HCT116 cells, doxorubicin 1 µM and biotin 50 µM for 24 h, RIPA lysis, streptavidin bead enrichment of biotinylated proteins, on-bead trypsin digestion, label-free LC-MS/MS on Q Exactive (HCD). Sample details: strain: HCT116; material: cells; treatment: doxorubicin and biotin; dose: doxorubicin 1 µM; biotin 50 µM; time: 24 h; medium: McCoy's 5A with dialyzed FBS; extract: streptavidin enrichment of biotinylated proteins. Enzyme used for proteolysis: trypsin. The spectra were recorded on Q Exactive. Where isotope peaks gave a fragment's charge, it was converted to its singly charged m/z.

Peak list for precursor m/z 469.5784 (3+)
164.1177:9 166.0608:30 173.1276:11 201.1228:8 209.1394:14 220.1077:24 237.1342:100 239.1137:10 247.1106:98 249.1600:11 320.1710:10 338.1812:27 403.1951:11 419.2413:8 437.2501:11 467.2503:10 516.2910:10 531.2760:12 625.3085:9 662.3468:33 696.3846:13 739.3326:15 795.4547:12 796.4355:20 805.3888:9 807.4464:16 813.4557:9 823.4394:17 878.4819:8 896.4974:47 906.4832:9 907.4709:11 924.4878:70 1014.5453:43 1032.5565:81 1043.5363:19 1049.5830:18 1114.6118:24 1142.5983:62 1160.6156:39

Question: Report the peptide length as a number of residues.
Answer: Residues: 12.

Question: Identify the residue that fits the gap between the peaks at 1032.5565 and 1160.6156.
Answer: The match is glutamine (Q): gap 128.0591, residue mass 128.0586.

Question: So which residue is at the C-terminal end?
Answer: Methionine, i.e. M.

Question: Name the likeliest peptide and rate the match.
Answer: VHTVVDRPQQPM, probability 99%

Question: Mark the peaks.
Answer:
ion	m/z
b2	237.13
y2	247.11
b9	1032.56
b10-H2O	1142.60
b9-H2O	1014.55
b10	1160.62
b3	338.18
b7	807.45
a2	209.14
internal TV-CO	173.13
b4	437.25
internal HT	239.11
b3-H2O	320.17
internal TV	201.12
b4-H2O	419.24

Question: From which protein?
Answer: BAG family molecular chaperone regulator 3 (BAG3, O95817), residues 295 to 306.

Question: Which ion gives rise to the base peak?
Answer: That's b2 at m/z 237.1342, in other words the first 2 residues (VH), charge 1+.